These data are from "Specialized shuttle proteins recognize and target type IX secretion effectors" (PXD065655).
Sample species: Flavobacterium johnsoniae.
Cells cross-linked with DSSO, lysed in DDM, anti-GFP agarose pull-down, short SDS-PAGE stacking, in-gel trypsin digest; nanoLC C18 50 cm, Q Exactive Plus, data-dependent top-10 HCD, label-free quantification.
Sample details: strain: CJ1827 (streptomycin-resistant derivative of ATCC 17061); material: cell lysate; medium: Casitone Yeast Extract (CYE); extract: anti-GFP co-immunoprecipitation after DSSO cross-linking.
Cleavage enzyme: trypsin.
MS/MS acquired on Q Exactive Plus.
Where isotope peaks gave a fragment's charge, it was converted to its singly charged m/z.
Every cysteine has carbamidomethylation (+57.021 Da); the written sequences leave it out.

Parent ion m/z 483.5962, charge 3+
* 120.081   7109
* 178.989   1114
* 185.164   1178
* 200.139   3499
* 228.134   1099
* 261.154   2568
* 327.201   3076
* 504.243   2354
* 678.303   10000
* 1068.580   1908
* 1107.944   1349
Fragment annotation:
mz,ion
261.154,y2+
504.243,y4+
678.303,y6+
228.134,b2+
327.201,b3+
200.139,a2+
120.081,Imm-F
Candidate: NLVIAFISSNENK
Posterior probability: 90%
Chemical formula: C64H105N17O21; Monoisotopic mass: 1447.7671 Da; Precursor error: -0.2 ppm; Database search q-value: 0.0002; Protein: adenosine deaminase (Fjoh_3493, A5FE69); Protein positions: 258-270; Taxon: Flavobacterium johnsoniae; Neutral mass: 1447.767 Da